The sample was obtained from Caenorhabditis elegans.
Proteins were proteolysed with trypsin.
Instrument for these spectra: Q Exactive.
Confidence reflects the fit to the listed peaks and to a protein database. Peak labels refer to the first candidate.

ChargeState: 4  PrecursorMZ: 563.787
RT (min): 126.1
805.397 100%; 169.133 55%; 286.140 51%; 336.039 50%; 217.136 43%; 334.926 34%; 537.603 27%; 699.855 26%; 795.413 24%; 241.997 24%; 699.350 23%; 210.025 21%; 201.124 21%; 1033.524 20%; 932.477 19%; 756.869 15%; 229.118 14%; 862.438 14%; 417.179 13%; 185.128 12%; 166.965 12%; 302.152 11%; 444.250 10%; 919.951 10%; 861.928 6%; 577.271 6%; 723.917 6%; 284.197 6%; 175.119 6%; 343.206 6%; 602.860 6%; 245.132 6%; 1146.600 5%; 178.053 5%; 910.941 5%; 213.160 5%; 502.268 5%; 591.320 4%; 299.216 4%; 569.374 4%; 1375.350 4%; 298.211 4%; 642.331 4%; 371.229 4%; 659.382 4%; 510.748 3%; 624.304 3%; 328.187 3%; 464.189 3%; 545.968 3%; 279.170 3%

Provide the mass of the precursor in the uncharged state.
Mass (neutral) 2251.119 Da, computed as (m/z − 1.00728) × 4.

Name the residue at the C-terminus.
It is arginine (R).

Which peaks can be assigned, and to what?
175.119,y1 +R
343.206,y3 +PA
444.250,y4 +T
591.320,y5 +F
795.413,y7 +GF
932.477,y8 +H
1033.524,y9 +T
1146.600,y10 +L
642.331,y11++ +H
699.350,y13++ +GG
756.869,y14++ +D
805.397,y15++ +P
861.928,y16++ +L
245.132,b2 +IM
302.152,b3 +G
910.941,y17-NH3++
217.136,a2
286.140,int GLD
417.179,int MGLD
464.189,int PDGGH
577.271,int PDGGHL
699.855,y13++ isotope

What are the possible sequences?
IMGLDLPDGGHLTHGFFTPAR (0.99)

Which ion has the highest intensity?
The identity of the m/z 805.397 peak is y15++: the last 15 residues (PDGGHLTHGFFTPAR), charge 2+.

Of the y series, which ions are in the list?
y1, y3, y4, y5, y7, y8, y9, y10, y11, y13, y14, y15 and y16.

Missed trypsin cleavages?
None were missed.

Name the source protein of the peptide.
Serine hydroxymethyltransferase (mel-32, P50432), residues 164 to 184.